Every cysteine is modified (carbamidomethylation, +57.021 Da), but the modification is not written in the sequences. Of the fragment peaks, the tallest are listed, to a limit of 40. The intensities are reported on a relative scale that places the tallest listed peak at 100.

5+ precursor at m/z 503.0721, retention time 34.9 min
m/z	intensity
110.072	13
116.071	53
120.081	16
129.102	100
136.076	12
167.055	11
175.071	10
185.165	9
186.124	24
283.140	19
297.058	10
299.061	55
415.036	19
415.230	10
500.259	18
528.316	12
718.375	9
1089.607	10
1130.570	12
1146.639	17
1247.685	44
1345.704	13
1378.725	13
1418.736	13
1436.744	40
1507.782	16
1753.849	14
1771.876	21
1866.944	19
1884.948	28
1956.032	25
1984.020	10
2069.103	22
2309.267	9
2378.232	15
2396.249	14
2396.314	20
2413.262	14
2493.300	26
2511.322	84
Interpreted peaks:
* 110.072 = H immonium
* 116.071 = y1
* 120.081 = F immonium
* 175.071 = a2
* 415.230 = y4
* 528.316 = y5
* 1146.639 = y22-NH3²⁺
* 1753.849 = b17-H2O
* 1771.876 = b17
* 1866.944 = b18-H2O
* 1884.948 = b18
* 1956.032 = a19
* 1984.020 = b19
* 2309.267 = y22
* 2378.232 = b23-H2O
* 2396.249 = b23
* 2396.314 = y23
* 2511.322 = parent
Potential peptides:
- DSTHGKFNGTVKAENGKLVINGKP, probability 90%
Precursor error: -0.0 ppm | Measured neutral mass: 2510.324 Da

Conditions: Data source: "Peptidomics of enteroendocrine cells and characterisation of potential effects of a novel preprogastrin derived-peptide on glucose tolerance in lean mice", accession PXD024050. Species of origin: Mus musculus. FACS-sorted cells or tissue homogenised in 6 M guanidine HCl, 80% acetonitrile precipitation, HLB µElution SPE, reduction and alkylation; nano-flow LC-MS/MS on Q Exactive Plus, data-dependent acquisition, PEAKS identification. Measurement was carried out with no protease digestion.